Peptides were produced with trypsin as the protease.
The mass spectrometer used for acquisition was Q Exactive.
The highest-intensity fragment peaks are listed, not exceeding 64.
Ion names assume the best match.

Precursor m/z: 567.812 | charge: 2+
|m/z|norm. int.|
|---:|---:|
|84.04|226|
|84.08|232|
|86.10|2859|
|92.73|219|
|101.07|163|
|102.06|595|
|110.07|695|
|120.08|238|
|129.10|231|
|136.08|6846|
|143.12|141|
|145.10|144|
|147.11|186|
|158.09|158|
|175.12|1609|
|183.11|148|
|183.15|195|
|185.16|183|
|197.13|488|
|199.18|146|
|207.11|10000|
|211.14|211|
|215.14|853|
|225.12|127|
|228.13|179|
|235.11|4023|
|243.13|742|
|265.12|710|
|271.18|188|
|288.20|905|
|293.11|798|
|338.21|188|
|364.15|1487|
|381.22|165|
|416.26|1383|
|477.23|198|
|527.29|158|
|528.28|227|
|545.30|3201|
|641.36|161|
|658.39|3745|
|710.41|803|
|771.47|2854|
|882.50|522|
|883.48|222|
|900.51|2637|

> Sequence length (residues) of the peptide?
9 residues long.

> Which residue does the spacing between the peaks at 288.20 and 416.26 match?
The distance between the peaks is 128.06, which fits the residue mass of glutamine (Q), 128.06.

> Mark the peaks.
* 84.04 = imm(E-H2O)
* 86.10 = imm(L/I)
* 101.07 = imm(Q)
* 102.06 = imm(E)
* 136.08 = imm(Y)
* 158.09 = y1-NH3
* 175.12 = y1
* 207.11 = a2
* 215.14 = EL-CO internal
* 225.12 = EL-H2O internal
* 235.11 = b2
* 243.13 = EL internal
* 265.12 = YE-CO internal
* 271.18 = y2-NH3
* 288.20 = y2
* 293.11 = YE internal
* 364.15 = b3
* 416.26 = y3
* 477.23 = b4
* 527.29 = y4-H2O
* 528.28 = y4-NH3
* 545.30 = y4
* 641.36 = y5-NH3
* 658.39 = y5
* 771.47 = y6
* 882.50 = y7-H2O
* 883.48 = y7-NH3
* 900.51 = y7

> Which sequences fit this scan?
  AYELLEQLR (confidence 99%)

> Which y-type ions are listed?
y1, y2, y3, y4, y5, y6 and y7.

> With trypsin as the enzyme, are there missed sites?
None were missed.

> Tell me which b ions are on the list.
b2, b3 and b4.

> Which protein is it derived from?
Cytochrome bd-I ubiquinol oxidase subunit CydA (cydA, A0A2T9QAF5), residues 324 to 332 (other genes whose proteins hold it: 1).